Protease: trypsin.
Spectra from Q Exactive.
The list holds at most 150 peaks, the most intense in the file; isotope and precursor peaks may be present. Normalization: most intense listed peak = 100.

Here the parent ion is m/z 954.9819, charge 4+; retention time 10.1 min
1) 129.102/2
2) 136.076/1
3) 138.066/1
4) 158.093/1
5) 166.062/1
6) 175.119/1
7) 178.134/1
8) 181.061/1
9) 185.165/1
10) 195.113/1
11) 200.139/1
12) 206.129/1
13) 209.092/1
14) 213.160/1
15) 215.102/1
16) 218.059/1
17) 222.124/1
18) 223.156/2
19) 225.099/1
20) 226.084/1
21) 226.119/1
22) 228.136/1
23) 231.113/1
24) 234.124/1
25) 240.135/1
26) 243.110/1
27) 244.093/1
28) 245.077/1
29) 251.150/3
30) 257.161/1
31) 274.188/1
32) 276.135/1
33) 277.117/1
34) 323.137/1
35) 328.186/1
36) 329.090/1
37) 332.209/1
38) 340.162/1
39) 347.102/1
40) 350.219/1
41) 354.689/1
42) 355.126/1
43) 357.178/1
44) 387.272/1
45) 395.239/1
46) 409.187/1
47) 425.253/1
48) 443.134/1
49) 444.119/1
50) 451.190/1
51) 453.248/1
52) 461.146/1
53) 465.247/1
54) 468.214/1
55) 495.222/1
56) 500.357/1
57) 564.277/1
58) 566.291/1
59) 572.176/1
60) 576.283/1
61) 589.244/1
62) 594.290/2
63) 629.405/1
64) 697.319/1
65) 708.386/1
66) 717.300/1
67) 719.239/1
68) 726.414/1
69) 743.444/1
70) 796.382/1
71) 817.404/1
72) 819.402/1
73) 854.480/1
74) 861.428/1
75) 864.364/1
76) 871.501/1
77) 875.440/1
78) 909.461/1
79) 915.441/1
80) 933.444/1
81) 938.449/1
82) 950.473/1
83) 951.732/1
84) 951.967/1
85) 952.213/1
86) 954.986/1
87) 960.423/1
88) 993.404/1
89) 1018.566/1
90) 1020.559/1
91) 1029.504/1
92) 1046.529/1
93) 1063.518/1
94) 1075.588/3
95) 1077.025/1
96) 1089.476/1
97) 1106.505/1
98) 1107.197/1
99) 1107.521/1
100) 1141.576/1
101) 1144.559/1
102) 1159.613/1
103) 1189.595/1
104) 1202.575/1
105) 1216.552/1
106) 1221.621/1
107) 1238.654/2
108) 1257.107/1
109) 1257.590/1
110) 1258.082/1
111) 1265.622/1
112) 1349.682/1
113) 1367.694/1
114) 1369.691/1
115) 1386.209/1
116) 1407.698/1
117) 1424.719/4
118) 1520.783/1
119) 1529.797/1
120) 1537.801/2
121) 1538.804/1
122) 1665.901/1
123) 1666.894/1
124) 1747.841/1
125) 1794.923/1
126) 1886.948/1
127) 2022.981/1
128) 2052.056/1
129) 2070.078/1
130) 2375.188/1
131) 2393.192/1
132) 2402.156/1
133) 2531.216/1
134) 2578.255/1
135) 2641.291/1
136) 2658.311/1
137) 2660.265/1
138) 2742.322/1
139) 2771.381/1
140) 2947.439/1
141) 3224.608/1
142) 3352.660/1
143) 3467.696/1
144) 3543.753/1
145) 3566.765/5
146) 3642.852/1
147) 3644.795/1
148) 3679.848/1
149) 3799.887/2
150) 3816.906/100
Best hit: HLVDEPQNLIKQNCDQFEKLGEYGFQNELIVR
How sure: probable
PTMs: none; Formula: C169H262N46O53S; Theoretical neutral mass: 3815.8941 Da
Assigned peaks: 136.076 [imm. Y]; 158.093 [y1-NH3+]; 175.119 [y1+]; 223.156 [a2+]; 251.150 [b2+]; 257.161 [y2-NH3+]; 274.188 [y2+]; 328.186 [internal LVD]; 332.209 [b3-H2O+]; 340.162 [internal PQN]; 347.102 [internal CDQ]; 350.219 [b3+]; 357.178 [internal NEL]; 387.272 [y3+]; 453.248 [internal PQNL]; 461.146 [internal QNCD]; 465.247 [b4+]; 500.357 [y4+]; 566.291 [a5+]; 576.283 [b5-H2O+]; 594.290 [b5+]; 629.405 [y5+]; 708.386 [b12++]; 726.414 [y6-NH3+]; 743.444 [y6+]; 817.404 [b21+++]; 819.402 [b7+]; 854.480 [y7-NH3+]; 871.501 [y7+]; 915.441 [b8-H2O+]; 933.444 [b8+]; 938.449 [b16++]; 950.473 [precursor-H2O++++]; 954.986 [precursor++++]; 1018.566 [y8+]; 1029.504 [b9-NH3+]; 1046.529 [b9+]; 1063.518 [b27+++]; 1075.588 [y9+]; 1144.559 [y19++]; 1159.613 [b10+]; 1189.595 [y30+++]; 1221.621 [y10-NH3+]; 1238.654 [y10+]; 1349.682 [y11-H2O+]; 1367.694 [y11+]; 1386.209 [y23++]; 1407.698 [y12-NH3+]; 1424.719 [y12+]; 1520.783 [y13-NH3+]; 1529.797 [b13+]; 1537.801 [y13+]; 1538.804 [y13+ M+1]; 1665.901 [y14+]; 1666.894 [y14+ M+1]; 1747.841 [b15+]; 2022.981 [b17+]; 2052.056 [y17-H2O+]; 2070.078 [y17+]; 2375.188 [b20-H2O+]; 2393.192 [b20+]; 2402.156 [y20+]; 2641.291 [y22-NH3+]; 2658.311 [y22+]; 2742.322 [b23+]; 2771.381 [y23+]; 3352.660 [y28+]; 3467.696 [y29+]; 3543.753 [b30+]; 3566.765 [y30+]; 3679.848 [y31+]; 3816.906 [precursor+]